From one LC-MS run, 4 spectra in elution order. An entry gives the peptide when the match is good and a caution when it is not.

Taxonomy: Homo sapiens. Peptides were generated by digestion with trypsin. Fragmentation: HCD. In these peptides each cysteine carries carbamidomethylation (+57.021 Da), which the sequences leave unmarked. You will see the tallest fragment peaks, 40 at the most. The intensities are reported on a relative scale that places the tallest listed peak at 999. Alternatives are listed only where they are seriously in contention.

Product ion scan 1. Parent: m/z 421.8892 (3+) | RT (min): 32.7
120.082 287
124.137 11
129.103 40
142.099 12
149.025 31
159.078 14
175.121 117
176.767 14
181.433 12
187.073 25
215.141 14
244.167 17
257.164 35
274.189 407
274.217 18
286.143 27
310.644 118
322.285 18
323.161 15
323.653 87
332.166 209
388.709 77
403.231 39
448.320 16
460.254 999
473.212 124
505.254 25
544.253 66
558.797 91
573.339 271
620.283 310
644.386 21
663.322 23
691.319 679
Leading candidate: FSRNDAIGEVR, 0.99
Assigned peaks:
  460.254 y4
  691.319 b6
  274.189 y2
  620.283 b5
  120.082 imm. F
  573.339 y5
  473.212 SRND internal
  310.644 b5²⁺
  175.121 y1
  558.797 y10²⁺
  403.231 y3
  257.164 y2-NH3
  286.143 GEV internal
  187.073 DA internal
  505.254 b4
  663.322 a6
  159.078 DA-CO internal

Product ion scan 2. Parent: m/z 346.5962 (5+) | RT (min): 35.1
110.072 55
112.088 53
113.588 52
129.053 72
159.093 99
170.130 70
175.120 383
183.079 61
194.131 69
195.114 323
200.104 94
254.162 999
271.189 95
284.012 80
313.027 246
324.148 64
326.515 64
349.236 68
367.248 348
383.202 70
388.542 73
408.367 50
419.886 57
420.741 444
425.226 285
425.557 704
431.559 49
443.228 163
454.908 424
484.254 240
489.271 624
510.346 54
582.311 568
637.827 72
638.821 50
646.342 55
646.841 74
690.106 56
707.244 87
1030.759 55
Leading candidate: RPIAQWHSLRPPDR, 0.99
Assigned peaks:
  254.162 b2
  489.271 y8²⁺
  582.311 y9²⁺
  420.741 y7²⁺
  454.908 y11³⁺
  175.120 y1
  367.248 b3
  195.114 PP internal
  484.254 y4
  159.093 imm. W
  200.104 AQ internal
  646.841 y10²⁺ 13C
  388.542 y9³⁺
  637.827 y10-NH3²⁺
  349.236 b3-H2O
  326.515 y8³⁺
  324.148 WH internal
  110.072 imm. H
  646.342 y10²⁺
  112.088 imm. R-NH3

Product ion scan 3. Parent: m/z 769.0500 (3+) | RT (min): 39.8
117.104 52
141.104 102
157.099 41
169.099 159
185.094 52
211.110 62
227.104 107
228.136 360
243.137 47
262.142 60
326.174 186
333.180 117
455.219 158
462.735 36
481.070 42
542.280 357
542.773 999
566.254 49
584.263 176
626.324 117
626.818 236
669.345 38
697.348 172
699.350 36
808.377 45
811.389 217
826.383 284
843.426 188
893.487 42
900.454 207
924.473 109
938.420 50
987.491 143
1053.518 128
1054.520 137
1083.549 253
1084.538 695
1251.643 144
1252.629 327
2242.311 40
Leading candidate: VQPEVEELEPAPSGPGQ(deam)QVADK, 0.45 or VQPEVEELEPAPSGPGQQ(deam)VADK, 0.45
The peaks do not settle the modification site.
Assigned peaks (best match):
  542.773 y11²⁺
  1084.538 y11
  228.136 b2
  1252.629 y13
  626.818 y13²⁺
  811.389 b7
  900.454 y9
  843.426 y8
  326.174 PEV internal
  584.263 PEVEE internal
  697.348 PEVEEL internal
  169.099 PA internal
  455.219 PEVE internal
  987.491 y10
  1054.520 b9 13C
  1053.518 b9
  333.180 y3
  924.473 b8
  227.104 PE internal
  141.104 PA-CO internal
  211.110 b2-NH3
  262.142 y2
  185.094 PS internal
  243.137 EL internal
  157.099 PS-CO internal

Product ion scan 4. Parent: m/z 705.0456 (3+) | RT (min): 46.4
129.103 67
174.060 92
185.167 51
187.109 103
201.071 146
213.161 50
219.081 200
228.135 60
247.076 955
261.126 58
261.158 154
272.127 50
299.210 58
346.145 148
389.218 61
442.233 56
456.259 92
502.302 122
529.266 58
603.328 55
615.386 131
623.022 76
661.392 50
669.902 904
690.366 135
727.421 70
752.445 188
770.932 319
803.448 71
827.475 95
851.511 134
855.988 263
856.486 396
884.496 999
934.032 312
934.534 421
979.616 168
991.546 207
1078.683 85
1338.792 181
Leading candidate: MDVGGLSDPYVKVHLLQGGK, 0.99
Assigned peaks:
  884.496 y17²⁺
  247.076 b2
  669.902 y12²⁺
  934.534 y18²⁺ 13C
  856.486 y16²⁺ 13C
  770.932 y14²⁺
  934.032 y18²⁺
  855.988 y16²⁺
  991.546 y19²⁺
  219.081 a2
  752.445 y7
  1338.792 y12
  979.616 y9
  261.158 y3
  346.145 b3
  851.511 y8
  615.386 y6
  502.302 y5
  187.109 y2-NH3
  827.475 y15²⁺
  1078.683 y10
  623.022 y18³⁺
  727.421 y13²⁺
  129.103 y1-H2O
  389.218 y4
  228.135 GGL internal
  261.126 PY internal
  272.127 DVG internal
  661.392 y12-NH3²⁺